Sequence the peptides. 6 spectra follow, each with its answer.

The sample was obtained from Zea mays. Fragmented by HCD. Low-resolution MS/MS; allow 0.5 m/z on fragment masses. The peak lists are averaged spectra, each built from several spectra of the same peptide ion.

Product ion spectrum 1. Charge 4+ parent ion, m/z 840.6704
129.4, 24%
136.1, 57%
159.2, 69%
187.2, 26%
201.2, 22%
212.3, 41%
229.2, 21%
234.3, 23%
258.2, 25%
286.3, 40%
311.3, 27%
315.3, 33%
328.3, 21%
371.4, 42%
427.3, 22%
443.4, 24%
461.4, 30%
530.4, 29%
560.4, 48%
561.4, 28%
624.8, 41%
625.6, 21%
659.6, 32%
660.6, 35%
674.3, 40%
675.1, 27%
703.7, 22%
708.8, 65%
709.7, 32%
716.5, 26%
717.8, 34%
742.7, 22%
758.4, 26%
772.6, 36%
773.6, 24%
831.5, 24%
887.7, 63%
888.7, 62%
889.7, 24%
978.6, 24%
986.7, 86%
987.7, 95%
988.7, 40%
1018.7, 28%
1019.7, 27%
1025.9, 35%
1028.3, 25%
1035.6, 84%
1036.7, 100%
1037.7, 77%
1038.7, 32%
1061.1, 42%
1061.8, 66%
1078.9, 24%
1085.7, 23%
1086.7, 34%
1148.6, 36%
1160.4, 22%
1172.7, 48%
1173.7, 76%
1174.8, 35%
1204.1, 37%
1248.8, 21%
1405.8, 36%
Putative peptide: AGWQIDPFGHSAVQAYLLGAELGFDSVHFAR
Posterior probability: 0.90
Other candidates: -
Marked peaks: 136.1 imm(Y), 159.2 imm(W), 229.2 y2-NH3, 315.3 b3, 443.4 b4, 530.4 y4, 703.7 y13^2, 716.5 y6, 831.5 y7, 978.6 y8, 1018.7 y9-NH3, 1035.6 y9, 1148.6 y10, 1405.8 y13

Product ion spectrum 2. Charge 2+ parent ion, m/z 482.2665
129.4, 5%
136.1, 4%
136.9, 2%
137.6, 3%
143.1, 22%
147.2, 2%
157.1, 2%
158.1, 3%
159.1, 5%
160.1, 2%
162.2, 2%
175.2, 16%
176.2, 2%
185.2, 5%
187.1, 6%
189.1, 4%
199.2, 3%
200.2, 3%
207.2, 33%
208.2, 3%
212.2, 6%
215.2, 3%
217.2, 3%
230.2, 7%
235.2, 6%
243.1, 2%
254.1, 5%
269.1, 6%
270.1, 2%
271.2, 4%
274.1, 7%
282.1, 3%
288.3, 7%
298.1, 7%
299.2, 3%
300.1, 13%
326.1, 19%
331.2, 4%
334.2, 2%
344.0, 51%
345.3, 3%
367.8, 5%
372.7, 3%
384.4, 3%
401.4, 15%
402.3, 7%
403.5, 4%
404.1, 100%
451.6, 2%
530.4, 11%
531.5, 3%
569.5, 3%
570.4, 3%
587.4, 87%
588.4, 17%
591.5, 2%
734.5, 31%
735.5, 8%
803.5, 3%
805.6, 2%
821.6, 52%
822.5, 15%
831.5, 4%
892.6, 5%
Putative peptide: AASFGELLR
Posterior probability: 0.99
Other candidates: -
Marked peaks: 143.1 b2, 157.1 y1-H2O, 158.1 y1-NH3, 175.2 y1, 212.2 b3-H2O, 230.2 b3, 271.2 y2-NH3, 288.3 y2, 367.8 y6^2, 384.4 y3-NH3, 401.4 y3, 530.4 y4, 531.5 y4 isotope, 569.5 y5-H2O, 587.4 y5, 588.4 y5 isotope, 734.5 y6, 735.5 y6 isotope, 803.5 y7-H2O, 821.6 y7, 822.5 y7 isotope, 892.6 y8

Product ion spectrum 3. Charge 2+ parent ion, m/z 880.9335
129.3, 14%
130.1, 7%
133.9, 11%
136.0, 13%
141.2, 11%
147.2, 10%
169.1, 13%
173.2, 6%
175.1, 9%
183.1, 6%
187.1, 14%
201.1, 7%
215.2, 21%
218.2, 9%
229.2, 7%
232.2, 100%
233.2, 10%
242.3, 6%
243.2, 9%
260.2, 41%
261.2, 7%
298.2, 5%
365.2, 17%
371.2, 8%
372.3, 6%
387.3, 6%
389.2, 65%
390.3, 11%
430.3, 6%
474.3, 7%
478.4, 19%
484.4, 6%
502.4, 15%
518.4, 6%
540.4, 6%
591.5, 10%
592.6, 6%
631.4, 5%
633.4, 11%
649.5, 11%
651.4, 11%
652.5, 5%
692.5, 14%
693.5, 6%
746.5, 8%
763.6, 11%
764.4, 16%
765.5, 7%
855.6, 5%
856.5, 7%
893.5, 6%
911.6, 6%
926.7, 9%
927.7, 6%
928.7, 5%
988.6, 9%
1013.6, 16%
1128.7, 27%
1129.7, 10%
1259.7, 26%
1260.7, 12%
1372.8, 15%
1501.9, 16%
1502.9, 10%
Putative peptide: C[+57.0215]VELMDSYATLLFAK
Posterior probability: 0.99
Other candidates: -
Marked peaks: 147.2 y1, 201.1 y2-NH3, 218.2 y2, 232.2 a2, 242.3 b2-H2O, 260.2 b2, 365.2 y3, 371.2 b3-H2O, 389.2 b3, 390.3 b3 isotope, 474.3 a4, 478.4 y4, 484.4 b4-H2O, 502.4 b4, 591.5 y5, 633.4 b5, 692.5 y6, 693.5 y6 isotope, 746.5 y7-NH3, 763.6 y7, 926.7 y8, 927.7 y8 isotope, 1013.6 y9, 1128.7 y10, 1129.7 y10 isotope, 1259.7 y11, 1260.7 y11 isotope, 1372.8 y12, 1501.9 y13, 1502.9 y13 isotope

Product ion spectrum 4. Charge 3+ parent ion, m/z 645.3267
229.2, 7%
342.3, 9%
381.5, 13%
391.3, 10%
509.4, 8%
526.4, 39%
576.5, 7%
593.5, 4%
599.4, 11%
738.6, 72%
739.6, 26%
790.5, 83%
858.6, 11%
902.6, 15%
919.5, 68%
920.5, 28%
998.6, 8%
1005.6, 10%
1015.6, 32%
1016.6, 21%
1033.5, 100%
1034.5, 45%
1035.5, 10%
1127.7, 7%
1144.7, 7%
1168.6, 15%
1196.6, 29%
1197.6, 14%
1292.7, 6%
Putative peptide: EREDLFENYLVELHK
Posterior probability: 0.90
Other candidates: -
Marked peaks: 509.4 y4-NH3, 526.4 y4, 738.6 y6, 739.6 y6 isotope, 790.5 b6, 919.5 b7, 920.5 b7 isotope, 998.6 y8-NH3, 1005.6 a8, 1015.6 y8, 1016.6 y8 isotope, 1033.5 b8, 1034.5 b8 isotope, 1127.7 y9-NH3, 1144.7 y9, 1168.6 a9, 1196.6 b9, 1197.6 b9 isotope, 1292.7 b10-NH3

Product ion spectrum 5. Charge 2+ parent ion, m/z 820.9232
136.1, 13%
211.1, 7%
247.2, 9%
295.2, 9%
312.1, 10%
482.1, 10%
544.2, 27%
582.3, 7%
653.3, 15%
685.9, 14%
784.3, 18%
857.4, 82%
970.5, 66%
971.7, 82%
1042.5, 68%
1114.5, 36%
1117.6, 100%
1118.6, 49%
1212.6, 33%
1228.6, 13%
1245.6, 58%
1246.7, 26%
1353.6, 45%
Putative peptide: EEHQFLAELGLAQR
Posterior probability: 0.90
Other candidates: -
Marked peaks: 544.2 y5, 653.3 b5-H2O, 784.3 b6, 857.4 y8, 970.5 y9, 1117.6 y10, 1118.6 y10 isotope, 1228.6 y11-NH3, 1245.6 y11, 1246.7 y11 isotope

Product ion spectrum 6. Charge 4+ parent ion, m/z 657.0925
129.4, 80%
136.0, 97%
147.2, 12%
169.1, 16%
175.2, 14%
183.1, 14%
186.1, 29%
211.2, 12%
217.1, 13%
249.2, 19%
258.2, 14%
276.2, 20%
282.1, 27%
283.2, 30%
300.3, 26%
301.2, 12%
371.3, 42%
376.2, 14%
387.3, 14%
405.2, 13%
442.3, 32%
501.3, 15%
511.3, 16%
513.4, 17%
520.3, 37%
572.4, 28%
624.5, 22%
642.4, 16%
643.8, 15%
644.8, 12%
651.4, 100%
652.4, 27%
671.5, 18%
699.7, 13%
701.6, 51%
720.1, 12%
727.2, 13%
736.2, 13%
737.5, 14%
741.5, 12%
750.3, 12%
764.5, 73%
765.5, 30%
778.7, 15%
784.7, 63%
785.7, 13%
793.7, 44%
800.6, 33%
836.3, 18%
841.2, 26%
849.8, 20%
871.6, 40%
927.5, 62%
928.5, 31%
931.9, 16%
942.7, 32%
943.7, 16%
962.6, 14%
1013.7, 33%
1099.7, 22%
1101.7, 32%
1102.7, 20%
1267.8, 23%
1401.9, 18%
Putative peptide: DGKPIIIEGIHLDPSIYLMDEEK
Posterior probability: 0.99
Other candidates: -
Marked peaks: 136.0 imm(Y), 147.2 y1, 258.2 y2-H2O, 276.2 y2, 283.2 b3-H2O, 387.3 y3-H2O, 405.2 y3, 511.3 b5, 520.3 y4, 624.5 b6, 643.8 b12^2, 651.4 y5, 652.4 y5 isotope, 701.6 b13^2, 727.2 y12^2, 737.5 b7, 750.3 b14^2, 764.5 y6, 765.5 y6 isotope, 793.7 b15^2, 841.2 b16-H2O^2, 927.5 y7, 928.5 y7 isotope, 931.9 b17^2, 1401.9 b13